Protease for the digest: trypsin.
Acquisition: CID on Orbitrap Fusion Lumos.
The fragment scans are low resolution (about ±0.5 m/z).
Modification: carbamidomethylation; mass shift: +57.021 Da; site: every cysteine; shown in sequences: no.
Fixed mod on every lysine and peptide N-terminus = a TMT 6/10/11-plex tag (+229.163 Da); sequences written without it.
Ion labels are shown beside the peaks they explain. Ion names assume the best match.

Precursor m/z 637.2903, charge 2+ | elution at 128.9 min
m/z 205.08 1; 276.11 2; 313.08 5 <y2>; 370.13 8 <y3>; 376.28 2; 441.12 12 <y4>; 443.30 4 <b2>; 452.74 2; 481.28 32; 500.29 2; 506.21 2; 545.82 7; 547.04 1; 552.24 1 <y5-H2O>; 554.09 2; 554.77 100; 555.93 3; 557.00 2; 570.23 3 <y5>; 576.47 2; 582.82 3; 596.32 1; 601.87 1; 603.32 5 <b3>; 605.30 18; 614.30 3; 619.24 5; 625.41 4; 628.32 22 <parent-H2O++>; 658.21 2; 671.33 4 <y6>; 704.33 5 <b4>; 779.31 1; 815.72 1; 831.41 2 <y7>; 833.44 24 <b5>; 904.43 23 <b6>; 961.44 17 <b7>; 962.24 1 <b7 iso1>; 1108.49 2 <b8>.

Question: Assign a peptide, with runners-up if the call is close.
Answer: NVCTEAGM(+15.99)F
Match confidence: confident, 99%

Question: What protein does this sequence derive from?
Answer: 26S proteasome regulatory subunit 10B (Psmc6, A6KDZ6), residues 359 to 367.

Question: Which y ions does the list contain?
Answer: y2, y3, y4, y5, y6 and y7.